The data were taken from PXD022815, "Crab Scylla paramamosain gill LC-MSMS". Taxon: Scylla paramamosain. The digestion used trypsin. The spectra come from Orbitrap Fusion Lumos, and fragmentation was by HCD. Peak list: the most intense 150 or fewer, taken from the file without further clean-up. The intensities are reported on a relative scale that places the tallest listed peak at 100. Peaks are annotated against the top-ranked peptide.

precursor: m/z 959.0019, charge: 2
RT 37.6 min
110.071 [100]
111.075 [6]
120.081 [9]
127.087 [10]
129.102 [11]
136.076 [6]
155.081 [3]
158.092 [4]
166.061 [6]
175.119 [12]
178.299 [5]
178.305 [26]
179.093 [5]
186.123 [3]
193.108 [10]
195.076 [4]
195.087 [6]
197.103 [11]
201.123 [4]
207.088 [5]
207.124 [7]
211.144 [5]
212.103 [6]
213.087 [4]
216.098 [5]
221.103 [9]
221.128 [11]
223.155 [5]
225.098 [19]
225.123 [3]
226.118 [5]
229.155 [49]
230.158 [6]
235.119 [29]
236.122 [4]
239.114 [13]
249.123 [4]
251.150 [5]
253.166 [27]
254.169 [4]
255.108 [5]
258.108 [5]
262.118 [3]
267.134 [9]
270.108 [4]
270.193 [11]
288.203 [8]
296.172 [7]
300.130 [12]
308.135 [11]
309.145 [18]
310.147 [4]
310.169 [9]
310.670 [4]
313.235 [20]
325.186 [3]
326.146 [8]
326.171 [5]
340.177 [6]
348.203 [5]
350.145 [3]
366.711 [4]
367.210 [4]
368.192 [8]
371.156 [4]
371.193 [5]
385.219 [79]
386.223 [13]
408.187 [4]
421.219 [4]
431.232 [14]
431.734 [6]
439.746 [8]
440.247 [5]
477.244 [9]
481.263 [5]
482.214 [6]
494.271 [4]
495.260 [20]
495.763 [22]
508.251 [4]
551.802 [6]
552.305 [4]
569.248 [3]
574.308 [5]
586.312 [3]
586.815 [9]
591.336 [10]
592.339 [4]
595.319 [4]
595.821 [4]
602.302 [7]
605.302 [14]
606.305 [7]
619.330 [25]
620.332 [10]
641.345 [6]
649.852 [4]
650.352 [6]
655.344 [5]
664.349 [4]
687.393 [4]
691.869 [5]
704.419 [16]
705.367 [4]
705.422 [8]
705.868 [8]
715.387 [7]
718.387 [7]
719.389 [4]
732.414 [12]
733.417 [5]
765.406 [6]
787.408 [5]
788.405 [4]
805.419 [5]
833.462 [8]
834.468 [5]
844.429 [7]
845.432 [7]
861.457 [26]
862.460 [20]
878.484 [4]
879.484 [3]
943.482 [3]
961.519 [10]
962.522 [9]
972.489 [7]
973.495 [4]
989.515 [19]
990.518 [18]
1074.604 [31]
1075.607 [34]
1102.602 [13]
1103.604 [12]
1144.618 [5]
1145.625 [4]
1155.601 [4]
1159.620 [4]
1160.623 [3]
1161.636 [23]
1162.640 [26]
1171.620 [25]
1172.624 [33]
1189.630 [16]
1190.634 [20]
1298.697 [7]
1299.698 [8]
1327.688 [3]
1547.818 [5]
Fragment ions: 229.155 y_2, 270.193 b_2, 385.219 b_3, 619.330 b_5, 732.414 b_6, 861.457 b_7, 989.515 b_8, 495.260 b_8^2+, 1102.602 b_9, 551.802 b_9^2+, 1189.630 b_10, 595.319 b_10^2+, 211.144 y_2-H2O, 325.186 y_3-H2O, 326.171 y_3-NH3, 253.166 b_2-NH3, 367.210 b_3-H2O, 368.192 b_3-NH3, 602.302 b_5-NH3, 715.387 b_6-NH3, 844.429 b_7-NH3, 972.489 b_8-NH3, 1171.620 b_10-H2O, 586.312 b_10-H2O^2+, 705.367 b_12-H2O^2+, 591.336 a_5, 704.419 a_6, 833.462 a_7, 961.519 a_8, 1074.604 a_9, 1161.636 a_10, 197.103 internal SH-CO, 201.123 internal LS, 207.088 internal SH-H2O, 207.124 internal PH-CO, 212.103 internal NP, 213.087 internal DP, 221.103 internal HT-H2O, 221.128 internal TF-CO, 223.155 internal HL-CO, 225.098 internal SH, 235.119 internal PH, 239.114 internal HT, 249.123 internal TF, 251.150 internal HL, 258.108 internal EQ, 262.118 internal FN, 308.135 internal SHT-H2O, 326.146 internal SHT, 348.203 internal PHL, 350.145 internal DPH, 371.193 internal LEQ, 477.244 internal PHLE, 508.251 internal HLEQ, 605.302 internal PHLEQ, 718.387 internal PHLEQL, 110.071 Imm-H, 120.081 Imm-F, 111.075 Imm-H isotope, 230.158 y_2 isotope, 236.122 internal PH isotope, 254.169 b_2-NH3 isotope, 386.223 b_3 isotope, 495.763 b_8^2+ isotope, 552.305 b_9^2+ isotope, 592.339 a_5 isotope, 595.821 b_10^2+ isotope, 606.305 internal PHLEQ isotope, 620.332 b_5 isotope, 705.422 a_6 isotope, 719.389 internal PHLEQL isotope, 733.417 b_6 isotope, 834.468 a_7 isotope, 845.432 b_7-NH3 isotope, 862.460 b_7 isotope, 962.522 a_8 isotope, 973.495 b_8-NH3 isotope, 990.518 b_8 isotope, 1075.607 a_9 isotope, 1103.604 b_9 isotope, 1162.640 a_10 isotope, 1172.624 b_10-H2O isotope, 1190.634 b_10 isotope
Assignment: IRDPHLEQLSHTFNPL
Estimated confidence: 0.99
Formula: C86H133N25O25; Monoisotopic mass: 1915.9904 Da; Precursor mass error: -0.6 ppm; Matched intensity: 72%; Protein's organism: Scylla paramamosain; Precursor neutral mass: 1915.989 Da; Peptide ends: one end was not made by the enzyme